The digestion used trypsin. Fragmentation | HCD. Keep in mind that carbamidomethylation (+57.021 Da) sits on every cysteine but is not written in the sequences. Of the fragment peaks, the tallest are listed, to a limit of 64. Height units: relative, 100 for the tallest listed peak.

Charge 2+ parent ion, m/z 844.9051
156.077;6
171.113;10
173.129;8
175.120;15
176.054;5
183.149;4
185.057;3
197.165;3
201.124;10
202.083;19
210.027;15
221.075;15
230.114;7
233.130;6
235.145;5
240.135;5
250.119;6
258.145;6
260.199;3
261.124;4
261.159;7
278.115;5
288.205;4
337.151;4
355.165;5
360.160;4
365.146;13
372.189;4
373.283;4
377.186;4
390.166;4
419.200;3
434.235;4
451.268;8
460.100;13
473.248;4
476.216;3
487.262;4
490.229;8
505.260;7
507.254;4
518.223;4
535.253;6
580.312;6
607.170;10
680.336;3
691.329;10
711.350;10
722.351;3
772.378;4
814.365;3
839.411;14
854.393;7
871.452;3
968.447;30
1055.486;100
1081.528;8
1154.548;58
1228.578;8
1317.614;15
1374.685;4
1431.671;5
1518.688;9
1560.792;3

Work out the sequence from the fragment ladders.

At charge 2+, a precursor m/z of 844.9051 gives a neutral mass of 1687.796 Da.

y series, read from the C-terminus, beginning at water plus a proton (19.018):
y1 175.120: +156.102 = R
y2 288.205: +113.085 = L/I
y3 451.268: +163.063 = Y
y4 580.312: +129.044 = E
y5 711.350: +131.038 = M
y6 839.411: +128.061 = Q
y7 968.447: +129.036 = E
y8 1055.486: +87.039 = S
y9 1154.548: +99.062 = V
y10 1317.614: +163.066 = Y
y11 1431.671: +114.057 = N
y12 1518.688: +87.017 = S
From the last y ion to the intact peptide (MH+): 170.11 = tentatively A + V, or G + L/I, order unknown

b ions read from the N-terminal end; the starting point is a proton (1.007):
b2 171.113: +170.106 = tentatively A + V, or G + L/I, order unknown
b3 258.145: +87.032 = S
b4 372.189: +114.044 = N
b5 535.253: +163.064 = Y

Combined: (170.106 Da)SNYVSEQMEYLR. These steps give only the mass of each gap. Each L may be isoleucine.

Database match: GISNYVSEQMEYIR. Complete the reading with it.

GI accounts for the 170.106 gap (calc. 170.106).
Whole peptide: calculated 1687.788 Da, measured 1687.796.

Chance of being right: 99%
What each peak is: 171.113 b2, 173.129 internal-IS-CO, 175.120 y1, 201.124 internal-IS, 202.083 internal-SN, 240.135 b3-H2O, 250.119 internal-NY-CO, 258.145 b3, 278.115 internal-NY, 288.205 y2, 355.165 b4-NH3, 365.146 internal-SNY, 372.189 b4, 434.235 y3-NH3, 451.268 y3, 476.216 y7-NH3²⁺, 507.254 a5, 518.223 b5-NH3, 535.253 b5, 580.312 y4, 711.350 y5, 839.411 y6, 968.447 y7, 1055.486 y8, 1154.548 y9, 1317.614 y10, 1431.671 y11, 1518.688 y12